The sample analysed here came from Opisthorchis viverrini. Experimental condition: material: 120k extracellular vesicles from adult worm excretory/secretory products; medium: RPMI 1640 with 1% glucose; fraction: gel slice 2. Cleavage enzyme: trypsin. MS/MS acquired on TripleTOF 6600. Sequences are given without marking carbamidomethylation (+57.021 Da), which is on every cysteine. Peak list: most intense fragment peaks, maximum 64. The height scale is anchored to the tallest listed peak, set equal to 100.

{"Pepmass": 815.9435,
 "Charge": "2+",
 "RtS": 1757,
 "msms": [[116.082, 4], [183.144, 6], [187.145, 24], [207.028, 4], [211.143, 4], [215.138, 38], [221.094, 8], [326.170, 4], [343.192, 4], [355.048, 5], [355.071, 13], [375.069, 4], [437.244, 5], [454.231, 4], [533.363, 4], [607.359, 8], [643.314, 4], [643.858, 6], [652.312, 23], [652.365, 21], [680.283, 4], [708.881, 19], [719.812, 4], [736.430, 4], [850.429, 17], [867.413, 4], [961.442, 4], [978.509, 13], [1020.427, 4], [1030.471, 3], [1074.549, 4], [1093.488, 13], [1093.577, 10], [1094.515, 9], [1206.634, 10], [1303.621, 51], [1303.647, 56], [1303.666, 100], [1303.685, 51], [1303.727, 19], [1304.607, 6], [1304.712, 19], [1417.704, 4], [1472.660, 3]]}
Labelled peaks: 437.244 is y3 +YVR | 607.359 is y5 +GI | 850.429 is y7 +NE | 978.509 is y8 +Q | 1206.634 is y10 +LD | 1303.666 is y11 +P | 708.881 is y12^2 +I | 215.138 is b2 +TL | 187.145 is a2 | 326.170 is internal-PLD | 454.231 is internal-PLDQ
Best match: TLIPLDQNEGIYVR
P(correct): 0.99
Other candidates: n/a
Calculated mass: 1629.8726 Da
Error: -0.1 ppm
Cleavages seen: 7 of 13
Taxon: Opisthorchis viverrini
Order not fixed by the main ion series: T1-L2, L5-D6, N8-E9, G10-I11, Y12-R14